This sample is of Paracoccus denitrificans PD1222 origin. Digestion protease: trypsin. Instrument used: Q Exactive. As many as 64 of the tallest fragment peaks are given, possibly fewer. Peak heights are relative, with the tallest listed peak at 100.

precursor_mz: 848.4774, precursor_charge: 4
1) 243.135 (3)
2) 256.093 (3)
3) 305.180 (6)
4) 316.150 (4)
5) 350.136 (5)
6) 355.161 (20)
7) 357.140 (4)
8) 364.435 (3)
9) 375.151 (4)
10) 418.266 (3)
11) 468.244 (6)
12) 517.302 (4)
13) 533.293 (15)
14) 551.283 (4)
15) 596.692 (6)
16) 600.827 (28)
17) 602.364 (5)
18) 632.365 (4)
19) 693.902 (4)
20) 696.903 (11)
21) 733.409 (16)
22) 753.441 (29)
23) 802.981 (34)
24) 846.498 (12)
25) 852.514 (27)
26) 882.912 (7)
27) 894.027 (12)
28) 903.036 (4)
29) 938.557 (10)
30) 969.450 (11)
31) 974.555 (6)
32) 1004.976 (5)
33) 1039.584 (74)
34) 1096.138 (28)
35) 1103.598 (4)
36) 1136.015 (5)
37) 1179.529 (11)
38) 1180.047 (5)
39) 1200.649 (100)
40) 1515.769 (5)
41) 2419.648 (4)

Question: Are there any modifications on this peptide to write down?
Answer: No reportable modification.

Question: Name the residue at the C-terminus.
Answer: Residue: lysine (K).

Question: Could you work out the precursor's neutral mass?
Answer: M = (m/z − 1.00728) × 4 = 3389.880 Da.

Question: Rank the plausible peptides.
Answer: RGGTLVVVRPEVELVVTASDIPEQITVDLTGK
Match probability: 0.99
Competing matches: none

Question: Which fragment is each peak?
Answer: 243.135 [internal-EL], 305.180 [y3], 316.150 [internal-SDI], 355.161 [internal-PEQ], 375.151 [internal-TASD], 418.266 [y4], 468.244 [internal-IPEQ], 533.293 [y5], 600.827 [y11^2], 602.364 [b17^3], 632.365 [y6], 696.903 [b13^2], 733.409 [y7], 753.441 [b14^2], 802.981 [b15^2], 846.498 [y8], 852.514 [b16^2], 894.027 [b17-H2O^2], 903.036 [b17^2], 938.557 [b18^2], 974.555 [y9], 1039.584 [b20^2], 1096.138 [b21^2], 1103.598 [y10], 1200.649 [y11]

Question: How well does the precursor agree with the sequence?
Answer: +1.0 ppm, based on a calculated m/z of 848.4765.